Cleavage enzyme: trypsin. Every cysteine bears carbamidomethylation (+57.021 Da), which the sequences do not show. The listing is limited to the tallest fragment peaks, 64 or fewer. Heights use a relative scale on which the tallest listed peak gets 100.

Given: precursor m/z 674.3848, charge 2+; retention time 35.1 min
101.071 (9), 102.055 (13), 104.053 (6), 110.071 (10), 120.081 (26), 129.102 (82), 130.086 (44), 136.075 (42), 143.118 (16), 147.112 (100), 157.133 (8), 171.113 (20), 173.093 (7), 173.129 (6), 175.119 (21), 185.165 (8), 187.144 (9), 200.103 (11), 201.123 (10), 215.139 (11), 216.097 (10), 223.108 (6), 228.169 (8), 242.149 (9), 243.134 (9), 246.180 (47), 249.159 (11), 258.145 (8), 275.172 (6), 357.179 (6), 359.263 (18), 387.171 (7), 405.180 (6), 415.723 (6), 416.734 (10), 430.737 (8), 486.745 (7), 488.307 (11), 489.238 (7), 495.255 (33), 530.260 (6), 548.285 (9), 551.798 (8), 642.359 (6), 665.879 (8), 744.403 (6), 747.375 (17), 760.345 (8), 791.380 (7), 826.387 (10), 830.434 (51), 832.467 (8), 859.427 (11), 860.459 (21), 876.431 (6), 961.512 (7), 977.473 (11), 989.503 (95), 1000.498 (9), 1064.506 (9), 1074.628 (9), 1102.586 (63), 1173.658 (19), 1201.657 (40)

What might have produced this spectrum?
YLRDQAIELVK
Confidence: 99%

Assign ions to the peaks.
ion	m/z
y_1+	147.112
b_8+	989.503
y_1-H2O+	129.102
b_9+	1102.586
y_2+	246.180
y_1-NH3+	130.086
immonium Y	136.075
b_10+	1201.657
b_8++	495.255
b_7+	860.459
a_10+	1173.658
y_3+	359.263
b_6+	747.375
immonium E	102.055
a_2+	249.159
internal QA	200.103
y_4+	488.307
internal IE-CO	215.139
immonium Q	101.071
b_4+	548.285
internal IE	243.134
b_7++	430.737
y_2-H2O+	228.169
b_9++	551.798
a_7+	832.467
b_8-NH3++	486.745
a_8+	961.512

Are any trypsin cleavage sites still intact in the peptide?
missed=1; after R3.

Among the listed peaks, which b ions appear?
b4, b6, b7, b8, b9 and b10.